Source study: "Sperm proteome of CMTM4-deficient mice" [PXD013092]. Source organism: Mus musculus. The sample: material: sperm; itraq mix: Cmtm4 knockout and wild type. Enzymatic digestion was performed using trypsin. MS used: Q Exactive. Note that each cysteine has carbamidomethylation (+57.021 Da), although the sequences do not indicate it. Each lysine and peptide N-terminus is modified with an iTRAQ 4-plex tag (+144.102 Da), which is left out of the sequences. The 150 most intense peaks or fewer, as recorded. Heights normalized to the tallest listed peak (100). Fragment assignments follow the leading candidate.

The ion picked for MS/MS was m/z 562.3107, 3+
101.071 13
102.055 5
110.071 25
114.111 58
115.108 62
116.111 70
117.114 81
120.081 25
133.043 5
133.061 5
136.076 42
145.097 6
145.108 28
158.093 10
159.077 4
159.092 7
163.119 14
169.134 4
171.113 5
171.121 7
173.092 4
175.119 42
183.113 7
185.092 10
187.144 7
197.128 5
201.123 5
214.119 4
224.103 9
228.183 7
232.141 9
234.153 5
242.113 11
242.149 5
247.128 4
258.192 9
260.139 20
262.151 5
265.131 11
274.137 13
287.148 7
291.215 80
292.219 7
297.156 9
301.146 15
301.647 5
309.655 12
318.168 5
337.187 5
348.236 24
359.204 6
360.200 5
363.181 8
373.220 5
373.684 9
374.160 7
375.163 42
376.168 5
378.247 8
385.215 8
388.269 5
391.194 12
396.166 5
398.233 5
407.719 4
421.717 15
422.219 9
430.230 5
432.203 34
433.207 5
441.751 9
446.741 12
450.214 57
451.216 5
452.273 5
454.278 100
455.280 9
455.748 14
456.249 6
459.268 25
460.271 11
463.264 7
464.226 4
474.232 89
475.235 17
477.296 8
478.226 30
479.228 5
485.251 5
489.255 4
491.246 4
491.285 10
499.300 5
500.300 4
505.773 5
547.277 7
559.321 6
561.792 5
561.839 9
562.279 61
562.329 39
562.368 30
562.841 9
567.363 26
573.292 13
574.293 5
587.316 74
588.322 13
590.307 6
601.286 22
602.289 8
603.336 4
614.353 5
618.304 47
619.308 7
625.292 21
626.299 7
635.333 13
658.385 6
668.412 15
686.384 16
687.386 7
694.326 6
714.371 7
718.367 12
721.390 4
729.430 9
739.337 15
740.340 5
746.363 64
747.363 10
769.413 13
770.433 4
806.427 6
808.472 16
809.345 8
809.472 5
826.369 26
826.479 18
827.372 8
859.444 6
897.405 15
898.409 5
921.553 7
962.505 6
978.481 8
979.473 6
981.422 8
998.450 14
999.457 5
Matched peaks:
454.28 → y2
117.11 → tag reporter
291.22 → y1
116.11 → tag reporter
746.36 → b6
115.11 → tag reporter
114.11 → tag reporter
450.21 → b3
618.30 → b5
136.08 → immonium Y
432.20 → b3-H2O
145.11 → intact tag
567.36 → y3
826.48 → y6
808.47 → y6-H2O
668.41 → y4
101.07 → immonium Q
718.37 → a6
747.36 → b6 13C
455.28 → y2 13C
297.16 → internal PAQ
232.14 → b1
363.18 → b2
619.31 → b5 13C
921.55 → y7-H2O
292.22 → y1 13C
590.31 → a5
859.44 → b7
451.22 → b3 13C
809.47 → y6-H2O 13C
433.21 → b3-H2O 13C
First choice: SMSPAQLGTTIYK, confident, 99%
Modifications: only the fixed ones; Theoretical neutral mass: 1683.9109 Da; Error: -0.4 ppm; Share of listed intensity explained: 40%; Cleavages seen: 10 of 12; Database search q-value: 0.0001; From protein: Succinate--CoA ligase [ADP/GDP-forming] subunit alpha, mitochondrial (Suclg1, Q9WUM5); Species: Mus musculus; Neutral mass: 1683.910 Da; Termini: one end was not made by the enzyme; Stretches of unproven order: P4-A5, G8-T9